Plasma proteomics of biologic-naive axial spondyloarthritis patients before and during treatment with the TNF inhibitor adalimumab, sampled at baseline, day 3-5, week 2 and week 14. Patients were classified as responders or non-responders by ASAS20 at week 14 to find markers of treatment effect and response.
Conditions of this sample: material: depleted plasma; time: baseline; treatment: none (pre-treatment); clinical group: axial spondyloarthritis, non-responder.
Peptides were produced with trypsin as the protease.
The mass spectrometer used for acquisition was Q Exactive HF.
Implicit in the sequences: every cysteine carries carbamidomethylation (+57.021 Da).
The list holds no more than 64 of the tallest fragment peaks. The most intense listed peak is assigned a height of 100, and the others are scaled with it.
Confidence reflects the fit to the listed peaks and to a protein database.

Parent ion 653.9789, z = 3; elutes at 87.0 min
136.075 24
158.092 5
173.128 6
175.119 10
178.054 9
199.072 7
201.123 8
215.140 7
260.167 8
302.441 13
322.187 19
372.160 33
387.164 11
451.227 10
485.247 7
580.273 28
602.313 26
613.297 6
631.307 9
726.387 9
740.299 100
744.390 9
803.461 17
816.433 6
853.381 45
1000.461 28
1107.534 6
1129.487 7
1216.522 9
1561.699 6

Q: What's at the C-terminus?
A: Arginine (R).

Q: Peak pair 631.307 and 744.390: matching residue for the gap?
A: Peak-to-peak difference 113.083; matches leucine or isoleucine (L/I), residue mass 113.084.

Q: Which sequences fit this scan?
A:
  ELM[+15.9949]LQLSEFLCEEFR (99%)

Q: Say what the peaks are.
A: y1-NH3 at 158.092 | LS-CO internal at 173.128 | y1 at 175.119 | LS internal at 201.123 | a2 at 215.140 | y2 at 322.187 | b3-H2O at 372.160 | y3 at 451.227 | b4-H2O at 485.247 | y4 at 580.273 | b5-H2O at 613.297 | b5 at 631.307 | b6-H2O at 726.387 | y5 at 740.299 | b6 at 744.390 | y6 at 853.381 | y7 at 1000.461 | b9 at 1107.534 | y8 at 1129.487 | y9 at 1216.522

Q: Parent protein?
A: Carboxypeptidase N catalytic chain (CPN1, P15169), residues 94 to 108.